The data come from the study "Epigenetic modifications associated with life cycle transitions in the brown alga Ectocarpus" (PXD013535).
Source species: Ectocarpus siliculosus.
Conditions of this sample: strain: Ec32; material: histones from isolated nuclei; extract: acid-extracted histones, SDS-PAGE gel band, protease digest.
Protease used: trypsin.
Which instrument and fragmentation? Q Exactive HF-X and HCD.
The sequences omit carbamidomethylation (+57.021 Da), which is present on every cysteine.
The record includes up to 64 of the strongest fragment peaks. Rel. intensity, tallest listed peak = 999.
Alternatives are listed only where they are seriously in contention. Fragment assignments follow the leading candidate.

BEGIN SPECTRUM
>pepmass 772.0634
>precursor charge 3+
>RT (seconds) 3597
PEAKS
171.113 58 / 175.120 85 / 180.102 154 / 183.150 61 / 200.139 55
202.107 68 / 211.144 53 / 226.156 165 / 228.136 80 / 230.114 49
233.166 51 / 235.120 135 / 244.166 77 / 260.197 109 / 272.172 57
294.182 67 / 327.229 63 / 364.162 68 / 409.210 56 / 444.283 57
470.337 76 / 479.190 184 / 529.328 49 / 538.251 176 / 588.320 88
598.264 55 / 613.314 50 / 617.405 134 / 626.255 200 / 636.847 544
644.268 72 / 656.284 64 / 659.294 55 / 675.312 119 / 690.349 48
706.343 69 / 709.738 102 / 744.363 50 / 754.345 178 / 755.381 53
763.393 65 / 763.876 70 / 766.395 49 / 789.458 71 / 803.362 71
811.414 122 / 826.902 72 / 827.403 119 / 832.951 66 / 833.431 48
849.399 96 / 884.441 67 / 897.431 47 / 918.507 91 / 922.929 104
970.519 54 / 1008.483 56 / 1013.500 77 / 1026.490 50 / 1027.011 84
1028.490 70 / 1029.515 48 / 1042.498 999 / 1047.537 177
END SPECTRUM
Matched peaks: 183.150 [int(PL-CO)] | 211.144 [int(PL)] | 226.156 [int(PK)] | 233.166 [a2] | 260.197 [y2] | 470.337 [y4] | 588.320 [y10²⁺] | 617.405 [y5] | 636.847 [y11²⁺] | 766.395 [precursor-NH3³⁺] | 789.458 [y7] | 826.902 [y14-NH3²⁺] | 827.403 [y14-NH3²⁺ M+1] | 849.399 [b14²⁺] | 918.507 [y8] | 922.929 [b15²⁺] | 1042.498 [b8] | 1047.537 [y9]
Matches: {"FLRVEH[Oxidation]EDPKEEGDFPLIK": "long shot"}
Observed mass: 2313.168 Da